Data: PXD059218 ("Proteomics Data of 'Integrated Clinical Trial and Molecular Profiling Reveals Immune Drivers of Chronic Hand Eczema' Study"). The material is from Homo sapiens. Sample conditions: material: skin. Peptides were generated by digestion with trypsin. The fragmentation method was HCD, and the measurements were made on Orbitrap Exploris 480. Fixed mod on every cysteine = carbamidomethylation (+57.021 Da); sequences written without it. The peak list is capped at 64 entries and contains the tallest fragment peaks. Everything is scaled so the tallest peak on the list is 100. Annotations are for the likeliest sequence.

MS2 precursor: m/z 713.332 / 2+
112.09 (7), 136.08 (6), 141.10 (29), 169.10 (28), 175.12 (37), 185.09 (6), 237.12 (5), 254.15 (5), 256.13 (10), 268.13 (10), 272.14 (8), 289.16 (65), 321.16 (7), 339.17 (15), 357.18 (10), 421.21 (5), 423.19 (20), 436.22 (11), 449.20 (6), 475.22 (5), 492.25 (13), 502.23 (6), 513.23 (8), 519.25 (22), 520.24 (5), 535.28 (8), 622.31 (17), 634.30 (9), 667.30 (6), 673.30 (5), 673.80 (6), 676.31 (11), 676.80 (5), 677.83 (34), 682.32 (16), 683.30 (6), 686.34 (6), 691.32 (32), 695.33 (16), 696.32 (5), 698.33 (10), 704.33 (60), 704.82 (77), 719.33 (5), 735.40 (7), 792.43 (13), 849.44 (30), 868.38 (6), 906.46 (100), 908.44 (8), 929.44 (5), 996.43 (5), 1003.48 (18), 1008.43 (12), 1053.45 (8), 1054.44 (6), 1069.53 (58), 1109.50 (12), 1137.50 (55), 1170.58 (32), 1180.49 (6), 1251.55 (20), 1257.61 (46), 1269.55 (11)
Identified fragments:
Imm-R-NH3 112.09
y1 175.12
b3-H2O 254.15
y2-NH3 272.14
y2 289.16
b4 423.19
y4-NH3 502.23
y4 519.25
y11++ 634.30
precursor-H2O++ 704.33
precursor-NH3++ 704.82
y6 719.33
y8-NH3 929.44
y9 1003.48
a11 1109.50
b11 1137.50
b12 1251.55
ID: ASLEGNLAETENR, carrying a sodium ion in place of a proton (+21.982 Da) at an undetermined site, good
From protein: Keratin, type I cytoskeletal 17 (KRT17, Q04695); Organism: Homo sapiens; Neutral mass: 1424.649 Da